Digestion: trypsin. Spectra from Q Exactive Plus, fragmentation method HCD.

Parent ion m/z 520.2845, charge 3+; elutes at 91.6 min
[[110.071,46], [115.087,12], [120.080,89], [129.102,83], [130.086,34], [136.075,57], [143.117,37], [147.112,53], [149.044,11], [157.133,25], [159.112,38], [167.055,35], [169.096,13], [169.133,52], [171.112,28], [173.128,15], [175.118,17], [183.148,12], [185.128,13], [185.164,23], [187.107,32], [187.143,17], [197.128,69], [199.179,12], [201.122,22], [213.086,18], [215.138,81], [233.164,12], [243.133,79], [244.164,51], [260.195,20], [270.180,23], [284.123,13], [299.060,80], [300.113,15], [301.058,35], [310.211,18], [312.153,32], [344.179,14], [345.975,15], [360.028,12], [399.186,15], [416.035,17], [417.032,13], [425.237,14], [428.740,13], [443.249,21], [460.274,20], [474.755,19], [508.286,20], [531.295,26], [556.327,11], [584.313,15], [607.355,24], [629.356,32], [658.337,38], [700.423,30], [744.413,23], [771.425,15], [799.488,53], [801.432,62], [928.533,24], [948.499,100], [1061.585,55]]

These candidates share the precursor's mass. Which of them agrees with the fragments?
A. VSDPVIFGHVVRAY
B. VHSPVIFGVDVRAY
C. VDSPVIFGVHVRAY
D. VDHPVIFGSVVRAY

The answer is VSDPVIFGHVVRAY, option A.

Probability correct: 99%
Interpreted peaks: 508.29 = y4, 607.36 = y5, 744.41 = y6, 801.43 = y7, 948.50 = y8, 474.76 = y8(2+), 1061.59 = y9, 531.30 = y9(2+), 629.36 = y11(2+), 187.11 = b2, 399.19 = b4, 169.10 = b2-18, 284.12 = b3-18, 159.11 = a2, 310.21 = int. PVI, 312.15 = int. DPV, 425.24 = int. DPVI, 110.07 = imm. H, 120.08 = imm. F, 136.08 = imm. Y